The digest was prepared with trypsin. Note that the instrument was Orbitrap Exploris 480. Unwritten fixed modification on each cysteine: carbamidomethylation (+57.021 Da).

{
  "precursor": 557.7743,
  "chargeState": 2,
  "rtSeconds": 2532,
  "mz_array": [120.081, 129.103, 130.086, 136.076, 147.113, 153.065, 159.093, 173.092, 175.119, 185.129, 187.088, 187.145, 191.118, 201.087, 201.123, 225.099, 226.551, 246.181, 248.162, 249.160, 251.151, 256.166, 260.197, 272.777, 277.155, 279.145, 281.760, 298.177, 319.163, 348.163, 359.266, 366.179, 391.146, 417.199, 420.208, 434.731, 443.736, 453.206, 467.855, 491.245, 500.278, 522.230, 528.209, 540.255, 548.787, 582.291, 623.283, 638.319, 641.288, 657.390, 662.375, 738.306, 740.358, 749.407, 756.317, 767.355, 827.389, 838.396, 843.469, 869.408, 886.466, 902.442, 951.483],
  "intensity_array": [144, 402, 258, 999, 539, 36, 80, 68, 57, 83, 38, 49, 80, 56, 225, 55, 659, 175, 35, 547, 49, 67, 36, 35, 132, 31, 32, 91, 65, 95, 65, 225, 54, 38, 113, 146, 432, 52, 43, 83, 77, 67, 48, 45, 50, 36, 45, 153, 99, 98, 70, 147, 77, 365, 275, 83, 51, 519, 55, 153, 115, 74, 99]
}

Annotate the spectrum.
y1 +K 147.113
y3 +GD 319.163
y4 +T 420.208
y5 +A 491.245
y6 +F 638.319
y7 +E 767.355
y8 +A 838.396
y9 +L 951.483
b2 +YL 277.155
y1-H2O 129.103
y1-NH3 130.086
a2 249.160
internal-AT 173.092
internal-LA 185.129
internal-AE 201.087
imm F 120.081
imm Y 136.076

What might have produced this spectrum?
YLAEFATGDK
Confidence in the match: 99%

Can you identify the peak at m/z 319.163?
That's y3 at m/z 319.163, in other words the last 3 residues (GDK), charge 1+.

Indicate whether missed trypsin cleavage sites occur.
Missed cleavages: none.